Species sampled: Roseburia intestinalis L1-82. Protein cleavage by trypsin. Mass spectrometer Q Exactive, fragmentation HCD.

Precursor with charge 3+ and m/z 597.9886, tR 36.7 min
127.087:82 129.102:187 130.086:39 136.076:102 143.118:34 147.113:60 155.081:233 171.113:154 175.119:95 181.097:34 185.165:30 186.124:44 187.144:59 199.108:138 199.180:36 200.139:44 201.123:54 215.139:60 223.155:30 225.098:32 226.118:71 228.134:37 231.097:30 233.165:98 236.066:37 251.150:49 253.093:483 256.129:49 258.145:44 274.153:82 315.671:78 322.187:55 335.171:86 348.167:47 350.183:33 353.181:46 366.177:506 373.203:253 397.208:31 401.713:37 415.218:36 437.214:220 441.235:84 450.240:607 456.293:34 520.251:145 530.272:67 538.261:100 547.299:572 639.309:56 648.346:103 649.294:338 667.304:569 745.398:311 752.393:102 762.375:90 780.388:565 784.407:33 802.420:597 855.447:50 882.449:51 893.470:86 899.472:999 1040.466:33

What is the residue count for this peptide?
It contains 16 residues.

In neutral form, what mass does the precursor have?
Neutral mass = 3 × (m/z − 1.00728) = 1790.944 Da.

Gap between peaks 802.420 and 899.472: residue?
The gap amounts to 97.052; the matching residue is proline (P) at residue mass 97.053.

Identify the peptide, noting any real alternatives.
- DHIATELIPGPTPQFR [0.99]

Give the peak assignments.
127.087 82 int PG-CO
129.102 187 unknown
130.086 39 unknown
136.076 102 unknown
143.118 34 unknown
147.113 60 unknown
155.081 233 int PG
171.113 154 int PT-CO
175.119 95 y1
181.097 34 int PT-H2O
185.165 30 unknown
186.124 44 unknown
187.144 59 unknown
199.108 138 int PT
199.180 36 unknown
200.139 44 unknown
201.123 54 unknown
215.139 60 unknown
223.155 30 int HI-CO
225.098 32 a2
226.118 71 int PQ
228.134 37 unknown
231.097 30 int TE
233.165 98 unknown
236.066 37 unknown
251.150 49 int HI
253.093 483 b2
256.129 49 int GPT
258.145 44 unknown
274.153 82 y4²⁺
315.671 78 y5-H2O²⁺
322.187 55 y2
335.171 86 unknown
348.167 47 b3-H2O
350.183 33 unknown
353.181 46 int PGPT
366.177 506 b3
373.203 253 y6²⁺
397.208 31 unknown
401.713 37 y7²⁺
415.218 36 int IATE
437.214 220 b4
441.235 84 y8-H2O²⁺
450.240 607 unknown
456.293 34 unknown
520.251 145 b5-H2O
530.272 67 y4-NH3
538.261 100 b5
547.299 572 y4
639.309 56 a6
648.346 103 y5
649.294 338 b6-H2O
667.304 569 b6
745.398 311 y6
752.393 102 a7
762.375 90 b7-H2O
780.388 565 b7
784.407 33 y7-H2O
802.420 597 y7
855.447 50 unknown
882.449 51 y8-NH3
893.470 86 b8
899.472 999 y8
1040.466 33 unknown

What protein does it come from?
Iron hydrogenase 1 (RIL182_02332, A0AAQ2Z6R5), residues 32 to 47 (not unique: other genes encoding it, 1).

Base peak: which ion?
mz=899.472; ion=y8; description=the last 8 residues (PGPTPQFR), charge 1+